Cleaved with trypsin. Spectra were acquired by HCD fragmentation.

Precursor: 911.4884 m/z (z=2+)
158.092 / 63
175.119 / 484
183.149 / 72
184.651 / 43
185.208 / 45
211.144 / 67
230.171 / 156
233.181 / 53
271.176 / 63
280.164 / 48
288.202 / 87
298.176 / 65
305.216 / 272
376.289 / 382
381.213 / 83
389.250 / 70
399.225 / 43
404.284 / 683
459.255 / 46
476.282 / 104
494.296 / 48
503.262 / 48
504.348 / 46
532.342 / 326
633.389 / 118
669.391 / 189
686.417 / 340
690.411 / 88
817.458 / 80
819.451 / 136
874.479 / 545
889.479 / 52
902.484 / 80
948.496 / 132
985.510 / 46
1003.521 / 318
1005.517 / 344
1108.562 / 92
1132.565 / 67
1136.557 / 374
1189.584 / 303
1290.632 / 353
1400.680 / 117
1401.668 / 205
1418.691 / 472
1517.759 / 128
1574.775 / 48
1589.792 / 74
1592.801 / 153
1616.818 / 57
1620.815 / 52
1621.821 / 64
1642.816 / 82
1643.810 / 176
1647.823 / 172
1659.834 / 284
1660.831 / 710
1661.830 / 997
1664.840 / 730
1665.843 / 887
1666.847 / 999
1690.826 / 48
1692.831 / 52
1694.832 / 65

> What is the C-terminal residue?
Arginine (R).

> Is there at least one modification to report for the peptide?
Yes, it bears a TMTpro tag on the N-terminus.

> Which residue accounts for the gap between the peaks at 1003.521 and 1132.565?
Measured gap 129.044 versus residue mass 129.043: a match to glutamate (E).

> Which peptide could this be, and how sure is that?
[TMTpro]-VQTGEEGMPLSTIR (high)

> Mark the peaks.
158.092 → y1-17
175.119 → y1
183.149 → int(PL-28)
211.144 → int(PL)
271.176 → y2-17
280.164 → int(PLS-18)
288.202 → y2
298.176 → int(PLS)
305.216 → tag ion
376.289 → a1
389.250 → y3
399.225 → int(PLST)
404.284 → b1
459.255 → y4-17
476.282 → y4
504.348 → a2
532.342 → b2
633.389 → b3
669.391 → y6-17
686.417 → y6
690.411 → b4
817.458 → y7
819.451 → b5
874.479 → y8
902.484 → parent-18^2
948.496 → b6
985.510 → y9-18
1003.521 → y9
1005.517 → b7
1108.562 → a8
1132.565 → y10
1136.557 → b8
1189.584 → y11
1290.632 → y12
1400.680 → y13-18
1401.668 → y13-17
1418.691 → y13
1517.759 → b12-17